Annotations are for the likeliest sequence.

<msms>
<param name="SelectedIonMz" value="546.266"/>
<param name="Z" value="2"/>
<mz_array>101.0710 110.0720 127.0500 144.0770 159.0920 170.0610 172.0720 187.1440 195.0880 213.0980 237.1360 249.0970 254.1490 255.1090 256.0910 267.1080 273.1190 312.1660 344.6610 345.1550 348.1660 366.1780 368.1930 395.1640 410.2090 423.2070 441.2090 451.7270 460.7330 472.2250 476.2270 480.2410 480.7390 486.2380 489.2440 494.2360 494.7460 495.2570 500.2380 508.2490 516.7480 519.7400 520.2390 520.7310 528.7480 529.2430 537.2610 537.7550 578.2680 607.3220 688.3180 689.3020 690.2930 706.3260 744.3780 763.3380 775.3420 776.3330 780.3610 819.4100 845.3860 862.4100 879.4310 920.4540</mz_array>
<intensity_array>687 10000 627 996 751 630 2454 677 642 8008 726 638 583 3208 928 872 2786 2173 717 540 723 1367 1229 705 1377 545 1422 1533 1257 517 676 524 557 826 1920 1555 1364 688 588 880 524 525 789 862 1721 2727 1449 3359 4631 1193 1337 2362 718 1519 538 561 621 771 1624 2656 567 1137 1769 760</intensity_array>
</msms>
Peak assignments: 101.0710 Imm-Q; 110.0720 Imm-H; 144.0770 a2; 172.0720 b2; 195.0880 y2-H2O; 213.0980 y2; 237.1360 internal VH; 249.0970 internal HE-H2O; 255.1090 b3-H2O; 256.0910 b3-NH3; 267.1080 internal HE; 273.1190 b3; 312.1660 y3; 344.6610 y6-H2O^2+; 345.1550 y6-NH3^2+; 348.1660 internal HEV-H2O; 366.1780 internal HEV; 368.1930 b4-H2O; 395.1640 internal QHE; 410.2090 y7^2+; 441.2090 y4; 451.7270 y8-H2O^2+; 460.7330 y8^2+; 480.2410 y9-H2O^2+; 480.7390 y9-H2O^2+ isotope; 489.2440 y9^2+; 494.2360 internal QHEV; 500.2380 b9-NH3^2+; 508.2490 internal LQHE; 537.2610 p-H2O^2+; 537.7550 p-NH3^2+; 578.2680 y5; 688.3180 y6-H2O; 689.3020 y6-NH3; 706.3260 y6; 763.3380 b7-NH3; 780.3610 b7; 819.4100 y7; 862.4100 b8-NH3; 879.4310 b8; 920.4540 y8
Sequence: NGTLQHEVHG
Assignment confidence: 99%
Molecular formula: C45H70N16O16
Calculated mass: 1090.5156 Da
Matched intensity: 79%
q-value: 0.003
From protein: Small ribosomal subunit protein uS5 (rpsE, Q2SU44)
Protein's organism: Burkholderia thailandensis
Specificity: one end was not made by the enzyme
Order not fixed by the main ion series: H9-G10

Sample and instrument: Species listed for the study: Homo sapiens and Burkholderia thailandensis. The proteins had been digested by trypsin. The peptides were measured on Q Exactive.